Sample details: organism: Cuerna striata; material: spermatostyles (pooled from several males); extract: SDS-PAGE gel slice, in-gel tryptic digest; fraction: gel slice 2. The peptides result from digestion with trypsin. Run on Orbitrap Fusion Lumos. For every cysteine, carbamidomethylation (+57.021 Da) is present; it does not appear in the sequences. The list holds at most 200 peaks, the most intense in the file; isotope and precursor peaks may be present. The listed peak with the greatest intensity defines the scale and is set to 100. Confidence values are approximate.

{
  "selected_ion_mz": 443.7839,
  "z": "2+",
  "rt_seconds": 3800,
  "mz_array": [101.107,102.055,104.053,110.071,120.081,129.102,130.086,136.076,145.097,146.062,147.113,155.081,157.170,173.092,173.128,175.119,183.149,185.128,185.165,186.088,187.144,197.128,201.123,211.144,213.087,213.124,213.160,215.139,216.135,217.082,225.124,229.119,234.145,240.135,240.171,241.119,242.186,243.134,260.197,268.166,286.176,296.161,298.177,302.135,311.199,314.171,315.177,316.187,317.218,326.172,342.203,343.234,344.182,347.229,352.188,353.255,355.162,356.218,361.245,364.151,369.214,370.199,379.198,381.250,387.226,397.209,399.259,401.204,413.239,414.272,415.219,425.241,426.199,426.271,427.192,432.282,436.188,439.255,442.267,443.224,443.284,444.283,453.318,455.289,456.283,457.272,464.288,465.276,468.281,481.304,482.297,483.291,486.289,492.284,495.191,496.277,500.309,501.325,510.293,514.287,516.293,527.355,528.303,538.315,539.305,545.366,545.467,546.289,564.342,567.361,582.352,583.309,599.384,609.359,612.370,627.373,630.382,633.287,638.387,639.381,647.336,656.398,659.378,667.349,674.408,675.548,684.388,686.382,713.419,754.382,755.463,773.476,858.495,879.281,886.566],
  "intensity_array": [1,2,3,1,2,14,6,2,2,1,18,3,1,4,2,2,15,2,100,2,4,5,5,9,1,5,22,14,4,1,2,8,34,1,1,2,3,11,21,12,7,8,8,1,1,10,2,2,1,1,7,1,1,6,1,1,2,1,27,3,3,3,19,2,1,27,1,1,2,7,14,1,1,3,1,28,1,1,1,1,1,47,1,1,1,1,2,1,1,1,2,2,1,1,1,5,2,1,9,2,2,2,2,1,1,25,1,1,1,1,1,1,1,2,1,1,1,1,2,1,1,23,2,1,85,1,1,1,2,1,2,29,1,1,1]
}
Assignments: y1 (147.11); y2 (260.20); y3 (361.25); y4 (432.28); y5 (545.37); y6 (674.41); b2 (213.16); b3 (342.20); b4 (455.29); b6 (627.37); y1-18 (129.10); y1-17 (130.09); y2-18 (242.19); y3-18 (343.23); y4-18 (414.27); y5-18 (527.36); y6-18 (656.40); b6-18 (609.36); a2 (185.17); p (886.57); int. AT-28 (145.10); int. AT-18 (155.08); int. AT (173.09); int. IA (185.13); int. TI-28 (187.14); int. TI-18 (197.13); int. TI (215.14); int. LE-18 (225.12); int. LE (243.13); int. IAT-18 (268.17); int. IAT (286.18); int. EIA-18 (296.16); int. EIA (314.17); int. LEI (356.22); int. IATI (399.26); int. EIAT (415.22); imm. K (101.11); imm. E (102.06); int. EIA M+1 (315.18)
Candidate sequences: {"VLEIATIK": "98%"}
Modifications: none
Formula: C41H75N9O12
Calculated mass: 885.5535 Da
Precursor error: -0.3 ppm
Explained intensity: 61%
Backbone bonds with an ion: 6 of 7
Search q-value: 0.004
Protein match: NADP-dependent oxidoreductase domain-containing protein (g.15371, A0A1B6GJ45)